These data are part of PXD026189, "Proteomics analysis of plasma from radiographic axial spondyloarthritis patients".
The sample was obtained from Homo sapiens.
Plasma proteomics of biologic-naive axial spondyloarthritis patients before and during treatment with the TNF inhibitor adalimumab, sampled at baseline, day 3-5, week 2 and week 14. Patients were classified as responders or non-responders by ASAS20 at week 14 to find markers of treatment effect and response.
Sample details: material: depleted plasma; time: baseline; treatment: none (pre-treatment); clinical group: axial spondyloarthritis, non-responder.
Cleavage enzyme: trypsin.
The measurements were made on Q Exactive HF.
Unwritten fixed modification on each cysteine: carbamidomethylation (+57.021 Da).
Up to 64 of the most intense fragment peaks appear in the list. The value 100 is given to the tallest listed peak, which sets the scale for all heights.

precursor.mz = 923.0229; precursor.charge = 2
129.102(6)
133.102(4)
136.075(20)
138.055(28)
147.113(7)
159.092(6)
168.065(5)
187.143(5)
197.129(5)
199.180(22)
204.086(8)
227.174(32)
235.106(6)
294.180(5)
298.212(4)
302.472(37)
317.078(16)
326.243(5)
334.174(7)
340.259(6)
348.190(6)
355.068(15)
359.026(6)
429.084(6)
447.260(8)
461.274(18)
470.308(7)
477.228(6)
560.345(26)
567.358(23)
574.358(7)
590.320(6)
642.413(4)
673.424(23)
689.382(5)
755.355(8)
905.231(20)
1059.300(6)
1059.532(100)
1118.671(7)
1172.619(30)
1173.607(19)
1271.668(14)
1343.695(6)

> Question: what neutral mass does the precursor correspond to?
1844.031 Da, i.e. (m/z − 1.00728) × 2.

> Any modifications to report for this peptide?
The answer is no.

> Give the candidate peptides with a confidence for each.
LLIYAVLPTGDVIGDSAK (99%)

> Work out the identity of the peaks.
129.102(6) y1-H2O
133.102(4) none
136.075(20) imm. Y
138.055(28) none
147.113(7) y1
159.092(6) none
168.065(5) none
187.143(5) none
197.129(5) none
199.180(22) a2
204.086(8) none
227.174(32) b2
235.106(6) int(YA)
294.180(5) none
298.212(4) none
302.472(37) none
317.078(16) none
326.243(5) none
334.174(7) int(YAV)
340.259(6) b3
348.190(6) int(IYA)
355.068(15) none
359.026(6) none
429.084(6) none
447.260(8) int(IYAV)
461.274(18) int(LIYA)
470.308(7) none
477.228(6) y5
560.345(26) none
567.358(23) none
574.358(7) b5
590.320(6) y6
642.413(4) none
673.424(23) b6
689.382(5) y7
755.355(8) none
905.231(20) none
1059.300(6) none
1059.532(100) y11
1118.671(7) none
1172.619(30) y12
1173.607(19) none
1271.668(14) y13
1343.695(6) none

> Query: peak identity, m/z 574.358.
It is b5 at m/z 574.358: the first 5 residues (LLIYA), charge 1+.